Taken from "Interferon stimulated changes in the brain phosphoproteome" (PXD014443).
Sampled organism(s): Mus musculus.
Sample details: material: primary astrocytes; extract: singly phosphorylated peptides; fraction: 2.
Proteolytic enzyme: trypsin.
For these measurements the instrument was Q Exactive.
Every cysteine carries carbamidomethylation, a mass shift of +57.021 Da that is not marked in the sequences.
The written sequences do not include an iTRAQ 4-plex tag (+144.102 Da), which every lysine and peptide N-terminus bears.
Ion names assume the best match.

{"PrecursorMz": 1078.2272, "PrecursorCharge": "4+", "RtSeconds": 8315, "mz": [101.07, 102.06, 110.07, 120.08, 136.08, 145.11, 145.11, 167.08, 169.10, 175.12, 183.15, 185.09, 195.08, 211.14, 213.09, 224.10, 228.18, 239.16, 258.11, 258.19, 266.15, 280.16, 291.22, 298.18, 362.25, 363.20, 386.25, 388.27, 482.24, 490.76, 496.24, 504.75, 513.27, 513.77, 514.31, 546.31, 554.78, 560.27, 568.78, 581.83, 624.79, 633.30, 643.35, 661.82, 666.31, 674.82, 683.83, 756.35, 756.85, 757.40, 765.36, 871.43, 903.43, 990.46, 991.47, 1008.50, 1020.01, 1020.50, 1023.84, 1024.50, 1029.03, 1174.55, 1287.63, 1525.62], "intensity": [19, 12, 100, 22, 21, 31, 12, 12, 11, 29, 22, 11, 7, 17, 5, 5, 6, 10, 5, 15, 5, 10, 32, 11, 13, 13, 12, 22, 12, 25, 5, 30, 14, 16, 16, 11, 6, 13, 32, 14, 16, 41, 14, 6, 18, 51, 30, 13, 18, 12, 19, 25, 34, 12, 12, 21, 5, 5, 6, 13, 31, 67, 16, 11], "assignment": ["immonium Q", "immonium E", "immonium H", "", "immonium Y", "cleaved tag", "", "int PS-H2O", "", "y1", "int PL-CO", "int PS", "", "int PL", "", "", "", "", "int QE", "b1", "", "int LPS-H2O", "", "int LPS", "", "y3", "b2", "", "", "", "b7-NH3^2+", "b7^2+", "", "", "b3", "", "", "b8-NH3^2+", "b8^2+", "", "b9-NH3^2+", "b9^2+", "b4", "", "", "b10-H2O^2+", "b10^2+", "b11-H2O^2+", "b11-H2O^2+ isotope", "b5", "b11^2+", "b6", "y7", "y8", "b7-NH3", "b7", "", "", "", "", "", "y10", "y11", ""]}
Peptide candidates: {"LQQENNHQETYPLS(ph)VS(ph)PVENNHCLPSSPWQESTR": "65%", "LQQENNHQET(ph)YPLSVS(ph)PVENNHCLPSSPWQESTR": "25%", "LQQENNHQET(ph)YPLS(ph)VSPVENNHCLPSSPWQESTR": "5%"}
From protein: Transcription factor ETV6 (Etv6, P97360); Residues: 225-258; Organism: Mus musculus; Observed mass: 4308.880 Da